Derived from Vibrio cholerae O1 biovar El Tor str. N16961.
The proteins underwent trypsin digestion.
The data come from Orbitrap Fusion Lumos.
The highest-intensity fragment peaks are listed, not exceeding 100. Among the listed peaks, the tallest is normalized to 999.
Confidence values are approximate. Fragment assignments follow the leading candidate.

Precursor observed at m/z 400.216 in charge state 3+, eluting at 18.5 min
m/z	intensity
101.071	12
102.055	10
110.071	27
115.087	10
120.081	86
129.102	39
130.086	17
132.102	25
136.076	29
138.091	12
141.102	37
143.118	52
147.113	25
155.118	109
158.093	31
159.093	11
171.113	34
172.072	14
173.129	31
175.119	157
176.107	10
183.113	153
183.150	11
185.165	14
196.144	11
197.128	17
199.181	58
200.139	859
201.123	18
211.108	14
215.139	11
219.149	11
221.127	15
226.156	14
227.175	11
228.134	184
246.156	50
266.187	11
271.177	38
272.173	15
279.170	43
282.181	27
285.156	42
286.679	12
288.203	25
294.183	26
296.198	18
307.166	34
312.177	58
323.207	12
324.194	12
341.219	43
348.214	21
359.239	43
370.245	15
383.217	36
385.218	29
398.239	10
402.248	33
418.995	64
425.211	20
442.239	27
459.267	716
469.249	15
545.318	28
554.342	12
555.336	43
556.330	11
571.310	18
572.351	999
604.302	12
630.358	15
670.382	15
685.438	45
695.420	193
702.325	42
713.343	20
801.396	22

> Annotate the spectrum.
- y1, 175.119
- y2, 312.177
- y5, 702.325
- y6, 801.396
- b2, 228.134
- b3, 285.156
- b4, 398.239
- y1-NH3, 158.093
- b2-NH3, 211.108
- a2, 200.139
- a4, 370.245
- Q immonium, 101.071
- H immonium, 110.071
- F immonium, 120.081

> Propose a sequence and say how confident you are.
NIGIVFQDHR
Confidence: confident, 99%
Probably co-isolated: NLIGNLR, charge 2, m/z 400.24; its peaks: y2 288.203, b3 341.219, y3 402.248, y4 459.267, y5 572.351, y6 685.438